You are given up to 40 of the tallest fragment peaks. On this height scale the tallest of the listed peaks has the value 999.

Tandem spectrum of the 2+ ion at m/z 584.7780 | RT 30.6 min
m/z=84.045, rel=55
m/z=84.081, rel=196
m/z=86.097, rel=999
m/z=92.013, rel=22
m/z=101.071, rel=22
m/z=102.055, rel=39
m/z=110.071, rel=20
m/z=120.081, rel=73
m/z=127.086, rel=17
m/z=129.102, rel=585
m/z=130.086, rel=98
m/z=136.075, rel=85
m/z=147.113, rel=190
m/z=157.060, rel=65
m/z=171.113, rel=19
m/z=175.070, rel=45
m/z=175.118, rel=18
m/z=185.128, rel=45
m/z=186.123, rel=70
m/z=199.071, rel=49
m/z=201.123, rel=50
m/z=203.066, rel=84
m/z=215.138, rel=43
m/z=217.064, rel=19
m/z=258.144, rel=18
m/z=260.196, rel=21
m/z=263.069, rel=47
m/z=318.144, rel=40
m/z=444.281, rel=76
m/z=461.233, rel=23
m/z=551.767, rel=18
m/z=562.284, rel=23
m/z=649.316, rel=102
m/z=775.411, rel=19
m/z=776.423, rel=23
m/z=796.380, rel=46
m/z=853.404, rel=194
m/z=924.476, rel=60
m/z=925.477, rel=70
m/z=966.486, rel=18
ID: SDIGFSTNAEK
Confidence: confident, 99%
Modified residues: none
Elemental formula: C49H77N13O20
Calculated monoisotopic mass: 1167.5408 Da
Explained intensity: 76%
Bonds covered: 7 of 10
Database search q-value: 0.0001
Marked peaks: y1 at 147.113, y4 at 461.233, y5 at 562.284, y6 at 649.316, y7 at 796.380, y8 at 853.404, y9 at 966.486, b2 at 203.066, y1-18 at 129.102, y1-17 at 130.086, y2-18 at 258.144, a2 at 175.070, int IG at 171.113, immonium E-18 at 84.045, immonium K-17 at 84.081, immonium L/I at 86.097, immonium E at 102.055, immonium F at 120.081

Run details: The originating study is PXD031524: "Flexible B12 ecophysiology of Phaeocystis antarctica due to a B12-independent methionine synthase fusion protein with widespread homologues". Source organism: Phaeocystis antarctica. Cleaved with trypsin. Recorded on Q Exactive.